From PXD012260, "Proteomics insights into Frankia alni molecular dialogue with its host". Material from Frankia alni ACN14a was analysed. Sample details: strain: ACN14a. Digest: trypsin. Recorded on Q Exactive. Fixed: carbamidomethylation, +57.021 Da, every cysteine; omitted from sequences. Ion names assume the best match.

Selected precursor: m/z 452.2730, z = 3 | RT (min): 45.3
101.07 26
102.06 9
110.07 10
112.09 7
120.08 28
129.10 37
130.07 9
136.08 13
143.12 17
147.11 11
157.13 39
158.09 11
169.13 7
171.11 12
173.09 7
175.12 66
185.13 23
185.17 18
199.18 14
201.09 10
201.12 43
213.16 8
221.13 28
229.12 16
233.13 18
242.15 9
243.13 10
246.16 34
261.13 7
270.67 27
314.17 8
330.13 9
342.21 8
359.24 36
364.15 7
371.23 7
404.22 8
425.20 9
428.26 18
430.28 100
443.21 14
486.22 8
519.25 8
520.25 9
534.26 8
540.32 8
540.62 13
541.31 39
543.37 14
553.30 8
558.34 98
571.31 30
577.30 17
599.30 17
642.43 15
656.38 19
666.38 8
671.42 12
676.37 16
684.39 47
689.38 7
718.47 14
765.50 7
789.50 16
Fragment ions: immonium Q (101.07), immonium E (102.06), immonium R-NH3 (112.09), internal AI-CO (157.13), y1-NH3 (158.09), internal EA-CO (173.09), y1 (175.12), internal AI (185.13), internal EA (201.09), internal LQ (242.15), internal EL (243.13), y2 (246.16), internal AEL (314.17), internal EAE (330.13), y3 (359.24), b3 (371.23), y4 (430.28), y5-NH3 (541.31), b5-H2O (553.30), y5 (558.34), b5 (571.31), b6-H2O (666.38), y6 (671.42), b6 (684.39)
Top candidate: IKEAELLQAIAR
Certainty: almost certain
Also possible: nothing close
Molecular formula: C60H107N17O18
Calculated mass: 1353.7980 Da
Matched intensity: 53%
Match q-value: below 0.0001
Protein match: Type I restriction enzyme endonuclease subunit (FRAAL4994, Q0RFV5)
Residues: 738-749
Species: Frankia alni
Neutral mass: 1353.797 Da